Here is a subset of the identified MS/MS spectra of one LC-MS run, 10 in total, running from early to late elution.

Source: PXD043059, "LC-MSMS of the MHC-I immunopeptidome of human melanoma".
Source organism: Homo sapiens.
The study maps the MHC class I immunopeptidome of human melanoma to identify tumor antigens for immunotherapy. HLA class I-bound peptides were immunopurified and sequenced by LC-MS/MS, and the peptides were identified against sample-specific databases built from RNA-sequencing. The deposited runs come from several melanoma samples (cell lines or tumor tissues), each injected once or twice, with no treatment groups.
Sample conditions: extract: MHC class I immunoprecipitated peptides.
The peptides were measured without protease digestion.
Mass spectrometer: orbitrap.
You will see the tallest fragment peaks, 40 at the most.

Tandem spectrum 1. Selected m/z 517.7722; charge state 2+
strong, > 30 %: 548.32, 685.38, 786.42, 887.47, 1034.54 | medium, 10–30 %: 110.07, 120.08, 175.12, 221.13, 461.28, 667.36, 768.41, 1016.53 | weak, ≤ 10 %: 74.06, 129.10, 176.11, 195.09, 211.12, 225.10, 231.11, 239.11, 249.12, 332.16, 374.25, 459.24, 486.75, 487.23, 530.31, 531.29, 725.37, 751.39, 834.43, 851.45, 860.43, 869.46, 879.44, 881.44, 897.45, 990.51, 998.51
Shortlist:
#1 FTTHSSAKR | almost certain
Error: -0.6 ppm
Explained intensity: 86%
Organism: Homo sapiens
Interpreted peaks: y1 at 175.12, y3 at 374.25, y4 at 461.28, y5 at 548.32, y6 at 685.38, y7 at 786.42, y8 at 887.47, b2 at 249.12, b4 at 487.23, b8 at 860.43, y5-H2O at 530.31, y5-NH3 at 531.29, y6-H2O at 667.36, y7-H2O at 768.41, y8-H2O at 869.46, b2-H2O at 231.11, b3-H2O at 332.16, a2 at 221.13, a4 at 459.24, parent at 1034.54, int(TH-CO) at 211.12, int(HS) at 225.10, int(TH) at 239.11, imm T at 74.06, imm H at 110.07, imm F at 120.08

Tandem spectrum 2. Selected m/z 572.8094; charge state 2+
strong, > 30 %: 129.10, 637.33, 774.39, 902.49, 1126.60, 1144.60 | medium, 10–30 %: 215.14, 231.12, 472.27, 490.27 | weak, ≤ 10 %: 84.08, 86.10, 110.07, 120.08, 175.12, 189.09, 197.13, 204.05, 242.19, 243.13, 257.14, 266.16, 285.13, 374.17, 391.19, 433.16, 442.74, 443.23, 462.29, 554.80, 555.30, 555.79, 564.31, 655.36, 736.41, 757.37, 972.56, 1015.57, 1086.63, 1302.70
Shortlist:
#1 EIKHFVSER | almost certain
Error: +0.5 ppm
Explained intensity: 59%
Organism: Homo sapiens
Interpreted peaks: y1 at 175.12, y3 at 391.19, y4 at 490.27, y5 at 637.33, y6 at 774.39, y7 at 902.49, y8 at 1015.57, b2 at 243.13, b5 at 655.36, y3-NH3 at 374.17, y6-NH3 at 757.37, y7-H2O^2+ at 442.74, y7-NH3^2+ at 443.23, b6-H2O at 736.41, a2 at 215.14, int(IK) at 242.19, int(HF-CO) at 257.14, int(KH) at 266.16, int(HF) at 285.13, imm K-NH3 at 84.08, imm L/I at 86.10, imm H at 110.07, imm F at 120.08

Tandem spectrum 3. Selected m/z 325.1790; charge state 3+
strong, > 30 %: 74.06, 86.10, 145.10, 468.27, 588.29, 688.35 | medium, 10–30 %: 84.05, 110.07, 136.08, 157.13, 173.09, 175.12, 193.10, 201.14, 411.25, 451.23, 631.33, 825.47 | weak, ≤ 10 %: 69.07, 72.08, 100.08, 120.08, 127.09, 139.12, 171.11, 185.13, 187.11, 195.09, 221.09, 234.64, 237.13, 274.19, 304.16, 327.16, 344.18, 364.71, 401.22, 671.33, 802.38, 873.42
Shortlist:
#1 TAIGYGHVR | almost certain
Error: +1.1 ppm
Explained intensity: 73%
Interpreted peaks: y1 at 175.12, y2 at 274.19, y3 at 411.25, y4 at 468.27, y4^2+ at 234.64, y5 at 631.33, y6 at 688.35, y7^2+ at 401.22, b2 at 173.09, y6-NH3 at 671.33, a1 at 74.06, a2 at 145.10, int(AI-CO) at 157.13, int(IG) at 171.11, int(AI) at 185.13, int(GY-CO) at 193.10, int(GH) at 195.09, int(GY) at 221.09, int(HV) at 237.13, imm V at 72.08, imm L/I at 86.10, imm H at 110.07, imm Y at 136.08

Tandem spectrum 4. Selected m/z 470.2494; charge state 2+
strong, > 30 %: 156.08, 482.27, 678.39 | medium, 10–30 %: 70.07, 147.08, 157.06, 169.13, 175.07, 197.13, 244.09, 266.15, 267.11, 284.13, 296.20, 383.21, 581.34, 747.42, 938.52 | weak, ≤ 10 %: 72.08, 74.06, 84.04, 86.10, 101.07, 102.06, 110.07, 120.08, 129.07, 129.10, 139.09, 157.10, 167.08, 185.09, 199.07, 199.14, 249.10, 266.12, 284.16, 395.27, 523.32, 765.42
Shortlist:
#1 SSSPVVVQH | almost certain
Error: +2.2 ppm
Explained intensity: 91%
Organism: Homo sapiens
Interpreted peaks: y1 at 156.08, y2 at 284.13, y3 at 383.21, y4 at 482.27, y5 at 581.34, y6 at 678.39, y7 at 765.42, b2 at 175.07, y2-H2O at 266.12, y2-NH3 at 267.11, y7-H2O at 747.42, b2-H2O at 157.06, b3-H2O at 244.09, a2 at 147.08, int(SP-CO) at 157.10, int(SP-H2O) at 167.08, int(PV-CO) at 169.13, int(SP) at 185.09, int(PV) at 197.13, int(VV) at 199.14, int(SPV-H2O) at 266.15, int(SPV) at 284.16, int(PVV) at 296.20, int(PVVV) at 395.27, int(PVVVQ) at 523.32, imm P at 70.07, imm V at 72.08, imm Q-NH3 at 84.04, imm Q at 101.07, imm H at 110.07

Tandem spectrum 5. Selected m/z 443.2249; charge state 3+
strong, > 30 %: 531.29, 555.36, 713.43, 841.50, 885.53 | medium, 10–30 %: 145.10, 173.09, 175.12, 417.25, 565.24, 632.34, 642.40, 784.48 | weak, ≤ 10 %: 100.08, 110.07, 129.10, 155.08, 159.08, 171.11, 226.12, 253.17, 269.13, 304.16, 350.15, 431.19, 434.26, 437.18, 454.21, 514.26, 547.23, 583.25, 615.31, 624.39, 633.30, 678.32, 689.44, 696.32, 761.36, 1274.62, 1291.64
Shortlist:
#1 ETHSQLTNLER | almost certain
Error: +0.1 ppm
Explained intensity: 28%
Organism: Homo sapiens
Interpreted peaks: y1 at 175.12, y2 at 304.16, y3 at 417.25, y4 at 531.29, y5 at 632.34, b5 at 583.25, y4-NH3 at 514.26, y5-NH3 at 615.31, b3-H2O at 350.15, b4-H2O at 437.18, b5-H2O at 565.24, b6-H2O at 678.32, int(THSQ) at 454.21, imm H at 110.07

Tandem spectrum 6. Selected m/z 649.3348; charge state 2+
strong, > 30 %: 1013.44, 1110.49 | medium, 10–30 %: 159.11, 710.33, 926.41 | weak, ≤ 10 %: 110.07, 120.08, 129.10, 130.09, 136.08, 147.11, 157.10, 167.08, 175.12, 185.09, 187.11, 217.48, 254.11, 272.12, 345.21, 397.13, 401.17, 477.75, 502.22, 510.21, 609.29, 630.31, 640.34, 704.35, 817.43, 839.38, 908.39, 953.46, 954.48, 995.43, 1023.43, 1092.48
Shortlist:
#1 ETIHLTEEPTK | highly likely
Error: -0.8 ppm
Explained intensity: 9%
Organism: Homo sapiens
Interpreted peaks: y1 at 147.11, y3 at 345.21, y6 at 704.35, y7 at 817.43, y8 at 954.48, y8^2+ at 477.75, b8 at 953.46, y1-H2O at 129.10, y1-NH3 at 130.09, parent-H2O^2+ at 640.34, imm H at 110.07

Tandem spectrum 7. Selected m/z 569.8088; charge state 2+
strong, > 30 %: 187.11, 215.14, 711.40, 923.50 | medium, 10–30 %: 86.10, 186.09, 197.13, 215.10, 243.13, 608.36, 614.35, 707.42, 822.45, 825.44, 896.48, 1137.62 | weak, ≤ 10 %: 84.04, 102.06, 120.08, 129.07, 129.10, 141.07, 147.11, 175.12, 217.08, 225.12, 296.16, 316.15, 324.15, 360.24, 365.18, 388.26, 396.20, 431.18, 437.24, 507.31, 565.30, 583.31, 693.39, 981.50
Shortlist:
#1 EIANPPELQK | almost certain
Error: +0.1 ppm
Explained intensity: 56%
Organism: Homo sapiens
Interpreted peaks: y1 at 147.11, y3 at 388.26, y5 at 614.35, y6 at 711.40, y7 at 825.44, y8 at 896.48, b2 at 243.13, y1-H2O at 129.10, y6-H2O at 693.39, b2-H2O at 225.12, b3-H2O at 296.16, a1 at 102.06, a2 at 215.14, int(AN) at 186.09, int(PPE) at 324.15, int(PPEL) at 437.24, int(PPELQ) at 565.30, imm E-H2O at 84.04, imm L/I at 86.10

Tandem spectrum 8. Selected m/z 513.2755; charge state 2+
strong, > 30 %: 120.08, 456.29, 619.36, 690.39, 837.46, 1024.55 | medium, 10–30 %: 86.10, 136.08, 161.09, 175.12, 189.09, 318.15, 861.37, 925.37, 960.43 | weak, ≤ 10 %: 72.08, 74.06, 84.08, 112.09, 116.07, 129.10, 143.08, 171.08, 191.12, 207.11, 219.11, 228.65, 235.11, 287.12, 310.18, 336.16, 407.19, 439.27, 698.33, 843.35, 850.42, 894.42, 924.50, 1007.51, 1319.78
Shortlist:
#1 TSFAYPAIR | almost certain
Error: +2.2 ppm
Explained intensity: 68%
Organism: Homo sapiens
Interpreted peaks: y1 at 175.12, y4 at 456.29, y4^2+ at 228.65, y5 at 619.36, y5^2+ at 310.18, y6 at 690.39, y7 at 837.46, y8 at 924.50, b2 at 189.09, b3 at 336.16, b4 at 407.19, y4-NH3 at 439.27, b2-H2O at 171.08, b3-H2O at 318.15, a1 at 74.06, a2 at 161.09, int(FA-CO) at 191.12, int(SF-CO) at 207.11, int(FA) at 219.11, int(SF) at 235.11, imm L/I at 86.10, imm R-NH3 at 112.09, imm F at 120.08, imm Y at 136.08

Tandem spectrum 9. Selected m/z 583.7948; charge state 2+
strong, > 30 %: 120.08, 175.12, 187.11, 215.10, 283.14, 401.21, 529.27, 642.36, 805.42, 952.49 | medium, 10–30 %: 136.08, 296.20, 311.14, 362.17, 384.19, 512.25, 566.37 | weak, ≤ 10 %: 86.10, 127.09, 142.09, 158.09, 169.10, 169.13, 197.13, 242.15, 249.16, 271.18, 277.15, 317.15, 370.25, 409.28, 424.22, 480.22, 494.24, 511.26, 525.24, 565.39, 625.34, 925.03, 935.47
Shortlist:
#1 DVFYLQPER | almost certain
Error: -1.5 ppm
Explained intensity: 91%
Interpreted peaks: y1 at 175.12, y3 at 401.21, y4 at 529.27, y5 at 642.36, y6 at 805.42, y7 at 952.49, b2 at 215.10, b3 at 362.17, b4 at 525.24, y1-NH3 at 158.09, y3-NH3 at 384.19, y4-H2O at 511.26, y4-NH3 at 512.25, y7-NH3 at 935.47, a2 at 187.11, int(LQ) at 242.15, int(YL-CO) at 249.16, int(YL) at 277.15, int(FY-CO) at 283.14, int(FY) at 311.14, int(FYL) at 424.22, imm L/I at 86.10, imm F at 120.08, imm Y at 136.08

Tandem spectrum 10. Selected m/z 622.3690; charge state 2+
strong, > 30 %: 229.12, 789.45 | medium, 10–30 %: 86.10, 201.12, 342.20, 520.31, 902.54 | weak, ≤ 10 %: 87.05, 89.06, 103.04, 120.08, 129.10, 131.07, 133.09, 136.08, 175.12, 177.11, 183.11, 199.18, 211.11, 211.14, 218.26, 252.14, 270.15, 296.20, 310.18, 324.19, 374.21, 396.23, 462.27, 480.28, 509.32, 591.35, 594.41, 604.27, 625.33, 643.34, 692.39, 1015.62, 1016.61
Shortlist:
#1 EVIIPTAPLYK | almost certain
Error: +0.9 ppm
Explained intensity: 83%
Organism: Homo sapiens
Interpreted peaks: y2 at 310.18, y4 at 520.31, y5 at 591.35, y6 at 692.39, y7 at 789.45, y8 at 902.54, y9 at 1015.62, b2 at 229.12, b3 at 342.20, y1-H2O at 129.10, b2-H2O at 211.11, b3-H2O at 324.19, a2 at 201.12, int(IP) at 211.14, int(PTA-H2O) at 252.14, int(PTA) at 270.15, int(PLY) at 374.21, int(PTAPL) at 480.28, int(PTAPLY) at 643.34, imm L/I at 86.10, imm Y at 136.08